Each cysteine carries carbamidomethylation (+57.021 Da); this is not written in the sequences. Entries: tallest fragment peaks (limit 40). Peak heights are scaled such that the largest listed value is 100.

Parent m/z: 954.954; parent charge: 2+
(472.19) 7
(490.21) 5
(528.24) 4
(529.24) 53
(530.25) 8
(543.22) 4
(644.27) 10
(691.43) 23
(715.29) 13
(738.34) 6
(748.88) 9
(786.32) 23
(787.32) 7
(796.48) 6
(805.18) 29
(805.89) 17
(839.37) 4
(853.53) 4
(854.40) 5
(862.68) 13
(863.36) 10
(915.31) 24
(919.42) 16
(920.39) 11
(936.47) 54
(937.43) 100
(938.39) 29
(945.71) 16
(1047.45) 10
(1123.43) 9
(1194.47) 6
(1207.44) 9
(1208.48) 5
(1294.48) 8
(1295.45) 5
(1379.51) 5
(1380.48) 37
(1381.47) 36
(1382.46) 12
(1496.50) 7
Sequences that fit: {"ALDLDSSCK(+4.03)EAADGYQR(+6.02)": "near certain, 99%"}
PTMs: a SILAC label on K9 and a heavy SILAC label on R17 | Chemical formula: C71[13C]6H119[2H]4N23O31S | Matched intensity: 54% | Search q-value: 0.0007 | From protein: Stress-induced-phosphoprotein 1 (STIP1, P31948)
Fragment ions: 472.19 = y3+ | 528.24 = b5+ | 529.24 = y4+ | 530.25 = y4+ 13C | 644.27 = y5+ | 691.43 = y12++ | 715.29 = y6+ | 748.88 = y13++ | 786.32 = y7+ | 787.32 = y7+ 13C | 796.48 = y14-H2O++ | 805.18 = y14++ | 862.68 = y15++ | 915.31 = y8+ | 919.42 = y16++ | 945.71 = precursor-H2O++ | 1047.45 = y9+ | 1123.43 = b10+ | 1194.47 = b11+ | 1207.44 = y10+ | 1208.48 = y10+ 13C | 1294.48 = y11+ | 1295.45 = y11+ 13C | 1380.48 = b13+ | 1496.50 = y13+

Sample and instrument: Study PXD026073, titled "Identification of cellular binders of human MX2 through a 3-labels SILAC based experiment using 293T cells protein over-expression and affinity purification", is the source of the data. The sample derives from Homo sapiens. Sample conditions: strain: 293T; material: cell lysate; extract: streptavidin affinity purification. Proteins were subjected to digestion with trypsin. What were the spectra measured on? LTQ Orbitrap Velos. Expect fragment mass errors of up to 0.5 m/z.